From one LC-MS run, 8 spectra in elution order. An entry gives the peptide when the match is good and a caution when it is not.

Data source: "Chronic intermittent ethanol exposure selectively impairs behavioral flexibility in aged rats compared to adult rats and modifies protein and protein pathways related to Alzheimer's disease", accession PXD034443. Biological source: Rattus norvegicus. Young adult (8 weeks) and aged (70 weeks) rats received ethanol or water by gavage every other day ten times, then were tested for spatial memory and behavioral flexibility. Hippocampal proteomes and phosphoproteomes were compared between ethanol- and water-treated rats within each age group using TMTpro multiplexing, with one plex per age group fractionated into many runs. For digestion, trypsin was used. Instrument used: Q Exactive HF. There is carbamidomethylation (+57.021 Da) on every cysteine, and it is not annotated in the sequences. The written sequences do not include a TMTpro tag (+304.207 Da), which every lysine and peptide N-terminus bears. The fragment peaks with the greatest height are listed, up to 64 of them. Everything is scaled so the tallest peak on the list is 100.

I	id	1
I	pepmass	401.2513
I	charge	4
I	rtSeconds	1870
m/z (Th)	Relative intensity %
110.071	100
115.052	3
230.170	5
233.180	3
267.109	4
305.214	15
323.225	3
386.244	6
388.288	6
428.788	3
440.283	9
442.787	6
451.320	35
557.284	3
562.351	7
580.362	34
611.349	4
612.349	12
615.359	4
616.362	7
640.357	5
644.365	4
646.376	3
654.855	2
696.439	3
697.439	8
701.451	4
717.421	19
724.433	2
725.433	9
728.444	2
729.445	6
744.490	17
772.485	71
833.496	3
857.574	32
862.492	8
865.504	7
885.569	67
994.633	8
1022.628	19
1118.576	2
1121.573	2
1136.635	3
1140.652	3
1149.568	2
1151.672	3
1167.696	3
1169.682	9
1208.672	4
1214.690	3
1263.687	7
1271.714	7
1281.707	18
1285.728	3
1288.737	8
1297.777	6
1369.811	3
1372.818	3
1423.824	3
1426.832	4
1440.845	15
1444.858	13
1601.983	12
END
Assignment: ERLLLAEK + a sodium ion in place of a proton (+21.982 Da) (site open) (confidence 0.90)
Interpreted peaks: y1 = 451.320, y2 = 580.362, b6 = 1022.628, tag ion = 305.214, precursor = 1601.983, a6 = 994.633, y2-H2O = 562.351, b7 = 1151.672

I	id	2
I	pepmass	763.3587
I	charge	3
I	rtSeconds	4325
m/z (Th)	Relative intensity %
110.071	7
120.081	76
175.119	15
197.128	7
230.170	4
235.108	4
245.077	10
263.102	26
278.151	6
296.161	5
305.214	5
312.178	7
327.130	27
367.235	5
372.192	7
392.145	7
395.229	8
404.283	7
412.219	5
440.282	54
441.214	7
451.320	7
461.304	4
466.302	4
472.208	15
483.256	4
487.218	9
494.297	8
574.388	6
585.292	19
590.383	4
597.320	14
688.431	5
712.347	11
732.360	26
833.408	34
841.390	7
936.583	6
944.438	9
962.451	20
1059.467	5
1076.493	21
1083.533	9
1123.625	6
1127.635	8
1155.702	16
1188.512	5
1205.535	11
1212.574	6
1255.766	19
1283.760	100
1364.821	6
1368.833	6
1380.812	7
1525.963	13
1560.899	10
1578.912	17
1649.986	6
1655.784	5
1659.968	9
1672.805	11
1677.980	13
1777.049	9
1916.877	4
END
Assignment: Q(-17.03)IFDEYENETFLCHR (confidence 0.70)
Interpreted peaks: imm F = 120.081, y6 = 833.408, y5 = 732.360, y8 = 1076.493, y7 = 962.451, y4 = 585.292, y1 = 175.119, y3 = 472.208, y9 = 1205.535, b6 = 1083.533, y7-H2O = 944.438, y2 = 312.178, imm H = 110.071, int. FDE = 392.145, b7 = 1212.574, y8-NH3 = 1059.467, y9-NH3 = 1188.512, tag ion = 305.214

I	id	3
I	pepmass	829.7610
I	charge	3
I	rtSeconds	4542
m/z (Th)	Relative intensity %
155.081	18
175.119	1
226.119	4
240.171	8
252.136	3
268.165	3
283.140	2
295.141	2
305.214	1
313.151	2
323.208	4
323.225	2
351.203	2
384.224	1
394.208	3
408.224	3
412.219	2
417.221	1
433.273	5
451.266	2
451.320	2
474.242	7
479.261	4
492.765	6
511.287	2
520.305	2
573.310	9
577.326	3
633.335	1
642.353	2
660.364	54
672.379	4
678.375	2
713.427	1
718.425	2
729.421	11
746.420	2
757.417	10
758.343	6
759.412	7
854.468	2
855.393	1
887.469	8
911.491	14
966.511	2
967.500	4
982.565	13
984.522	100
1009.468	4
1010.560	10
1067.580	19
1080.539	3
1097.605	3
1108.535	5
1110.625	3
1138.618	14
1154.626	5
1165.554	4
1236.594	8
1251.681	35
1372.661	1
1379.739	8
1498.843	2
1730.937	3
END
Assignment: QSGT(+79.97)PPGVGAPGIPGASVVGGAGGR (confidence 0.98)
PTMs: phosphorylation on T4
Molecular formula: C97[13C]7H173N30[15N]2O36P
Interpreted peaks: y12 = 984.522, b4-H3PO4 = 660.364, y15 = 1251.681, b9-H3PO4 = 1067.580, int. PG = 155.081, b10-H3PO4 = 1138.618, b7-H3PO4 = 911.491, b8-H3PO4 = 1010.560, b5-H3PO4 = 757.417, y7 = 573.310, y11 = 887.469, y17 = 1379.739, b10 = 1236.594, y6 = 474.242, y9 = 759.412, b4 = 758.343, y12++ = 492.765, y14 = 1154.626, b8 = 1108.535, b1 = 433.273, y12-NH3 = 967.500, b7 = 1009.468, int. GAP = 226.119, int. PPGVGA = 479.261, y8 = 672.379, b9 = 1165.554, int. PGI = 268.165, int. PPG = 252.136, b3 = 577.326, int. PPGVG = 408.224, a8 = 1080.539, y13 = 1097.605, int. PGAS = 313.151, int. PGASV = 412.219, b2 = 520.305, int. PPGV = 351.203, int. GAPG = 283.140, y12-H2O = 966.511, b6-H3PO4 = 854.468, int. PGASVV = 511.287, b5 = 855.393, y5 = 417.221, tag ion = 305.214, y1 = 175.119, b12-H2O = 1372.661

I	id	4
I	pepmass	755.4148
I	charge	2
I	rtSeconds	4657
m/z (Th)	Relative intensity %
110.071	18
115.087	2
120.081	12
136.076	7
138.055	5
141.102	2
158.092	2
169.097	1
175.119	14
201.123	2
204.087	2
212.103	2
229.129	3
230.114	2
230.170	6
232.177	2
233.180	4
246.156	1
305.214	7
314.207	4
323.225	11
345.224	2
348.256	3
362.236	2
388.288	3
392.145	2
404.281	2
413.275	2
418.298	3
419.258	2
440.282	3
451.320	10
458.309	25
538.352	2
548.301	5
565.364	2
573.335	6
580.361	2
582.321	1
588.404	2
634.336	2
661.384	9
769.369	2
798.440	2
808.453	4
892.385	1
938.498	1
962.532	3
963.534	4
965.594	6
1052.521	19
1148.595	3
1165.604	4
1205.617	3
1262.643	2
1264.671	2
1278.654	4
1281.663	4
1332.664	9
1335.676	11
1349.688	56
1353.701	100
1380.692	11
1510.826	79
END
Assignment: GGELFEDIVAR (confidence 0.99)
PTMs: only the fixed ones
Molecular formula: C61[13C]7H109N15[15N]2O21
Interpreted peaks: y4 = 458.309, b7 = 1052.521, y1 = 175.119, imm F = 120.081, b4 = 661.384, tag ion = 305.214, y5 = 573.335, b3 = 548.301, b5 = 808.453, b8 = 1165.604, y8 = 962.532, y2-NH3 = 229.129, y10 = 1148.595, y1-NH3 = 158.092, b9 = 1264.671, int. FED = 392.145, b1 = 362.236, b2 = 419.258, y3 = 345.224, y2 = 246.156

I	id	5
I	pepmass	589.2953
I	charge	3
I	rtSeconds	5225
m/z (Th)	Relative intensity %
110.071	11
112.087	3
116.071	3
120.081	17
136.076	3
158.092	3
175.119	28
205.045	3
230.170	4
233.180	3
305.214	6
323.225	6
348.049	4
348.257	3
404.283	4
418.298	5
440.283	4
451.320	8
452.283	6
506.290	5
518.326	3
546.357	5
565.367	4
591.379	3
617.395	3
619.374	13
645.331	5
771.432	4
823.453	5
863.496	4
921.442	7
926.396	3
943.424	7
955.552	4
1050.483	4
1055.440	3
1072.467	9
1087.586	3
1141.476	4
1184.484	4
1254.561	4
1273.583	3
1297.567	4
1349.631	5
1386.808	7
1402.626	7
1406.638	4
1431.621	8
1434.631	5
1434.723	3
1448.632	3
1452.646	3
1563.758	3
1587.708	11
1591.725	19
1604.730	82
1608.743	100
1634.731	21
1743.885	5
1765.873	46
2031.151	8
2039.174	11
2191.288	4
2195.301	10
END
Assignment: FLEEFENNLER, carrying a sodium ion in place of a proton (+21.982 Da) at an undetermined site (confidence 0.90)
Interpreted peaks: precursor = 1765.873, y1 = 175.119, imm F = 120.081, y8 = 1072.467, y7 = 943.424, b1 = 452.283, tag ion = 305.214, y5 = 645.331, b8 = 1349.631, b4 = 823.453, y10-NH3 = 1297.567, y9-NH3 = 1184.484, b2 = 565.367, y1-NH3 = 158.092, y8-NH3 = 1055.440, imm R-NH3 = 112.087, y7-NH3 = 926.396

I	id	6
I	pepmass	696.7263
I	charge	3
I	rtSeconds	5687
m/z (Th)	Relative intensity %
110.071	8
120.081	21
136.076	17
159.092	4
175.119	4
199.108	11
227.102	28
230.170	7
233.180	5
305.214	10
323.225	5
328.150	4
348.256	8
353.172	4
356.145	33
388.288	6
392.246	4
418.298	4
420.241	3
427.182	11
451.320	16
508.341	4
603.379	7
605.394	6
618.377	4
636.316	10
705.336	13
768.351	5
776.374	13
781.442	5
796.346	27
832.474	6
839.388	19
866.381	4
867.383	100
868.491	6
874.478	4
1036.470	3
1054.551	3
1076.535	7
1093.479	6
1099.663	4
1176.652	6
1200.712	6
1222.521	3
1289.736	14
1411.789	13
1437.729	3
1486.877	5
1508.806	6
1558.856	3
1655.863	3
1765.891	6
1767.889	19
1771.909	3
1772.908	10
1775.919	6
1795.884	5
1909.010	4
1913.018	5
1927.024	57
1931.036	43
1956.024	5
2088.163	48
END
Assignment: SVFFGPDFITVTK, carrying a sodium ion in place of a proton (+21.982 Da) at an undetermined site (confidence 0.20); alternatively LREEMERIVTTHIR picked at isotope +1 (confidence 0.10)
Interpreted peaks (first sequence): precursor = 2088.163, imm F = 120.081, y1 = 451.320, tag ion = 305.214, b7 = 1076.535, b1 = 392.246, b10 = 1437.729

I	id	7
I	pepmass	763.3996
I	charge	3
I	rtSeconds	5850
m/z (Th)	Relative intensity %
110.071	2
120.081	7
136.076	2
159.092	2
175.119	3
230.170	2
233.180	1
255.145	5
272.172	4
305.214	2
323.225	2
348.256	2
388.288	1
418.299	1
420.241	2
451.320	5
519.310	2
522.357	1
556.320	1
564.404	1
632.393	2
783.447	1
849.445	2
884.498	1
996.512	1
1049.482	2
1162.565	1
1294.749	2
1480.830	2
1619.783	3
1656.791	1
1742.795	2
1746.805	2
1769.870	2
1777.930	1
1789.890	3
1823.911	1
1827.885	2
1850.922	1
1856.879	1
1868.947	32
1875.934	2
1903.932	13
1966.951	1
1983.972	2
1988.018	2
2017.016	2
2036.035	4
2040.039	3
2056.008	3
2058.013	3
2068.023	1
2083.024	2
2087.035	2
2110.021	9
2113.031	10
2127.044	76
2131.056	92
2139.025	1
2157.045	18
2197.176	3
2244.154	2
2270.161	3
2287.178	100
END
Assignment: no peptide assigned

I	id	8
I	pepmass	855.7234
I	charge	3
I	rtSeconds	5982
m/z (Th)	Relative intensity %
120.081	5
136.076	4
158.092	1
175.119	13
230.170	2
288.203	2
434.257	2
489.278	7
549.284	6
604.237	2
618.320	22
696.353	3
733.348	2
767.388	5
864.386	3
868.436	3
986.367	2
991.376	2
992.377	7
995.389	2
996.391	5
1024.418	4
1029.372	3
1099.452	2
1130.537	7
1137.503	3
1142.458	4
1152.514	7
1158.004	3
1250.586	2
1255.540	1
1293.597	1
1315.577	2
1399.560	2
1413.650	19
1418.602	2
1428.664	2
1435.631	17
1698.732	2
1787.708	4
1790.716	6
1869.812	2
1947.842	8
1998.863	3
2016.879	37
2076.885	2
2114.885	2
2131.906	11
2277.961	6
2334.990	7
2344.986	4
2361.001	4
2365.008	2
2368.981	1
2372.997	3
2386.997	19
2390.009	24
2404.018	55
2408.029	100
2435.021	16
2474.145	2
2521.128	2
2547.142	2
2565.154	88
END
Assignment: EDFATFDYILCMDESNLR plus a sodium ion in place of a proton (+21.982 Da), site not determined (confidence 0.90)
Interpreted peaks: precursor = 2565.154, y16 = 2016.879, y5 = 618.320, y11 = 1413.650, y1 = 175.119, y17 = 2131.906, b13 = 1947.842, y4 = 489.278, b7 = 1152.514, b16 = 2277.961, b2 = 549.284, imm F = 120.081, b4 = 767.388, imm Y = 136.076, y8 = 1024.418, b5 = 868.436, y9 = 1137.503, b3 = 696.353, y7 = 864.386, y16-H2O = 1998.863, y15 = 1869.812, b14 = 2076.885, y6 = 733.348, y17-NH3 = 2114.885, b1 = 434.257, b8 = 1315.577, y10 = 1250.586, y2 = 288.203, b9 = 1428.664, y1-NH3 = 158.092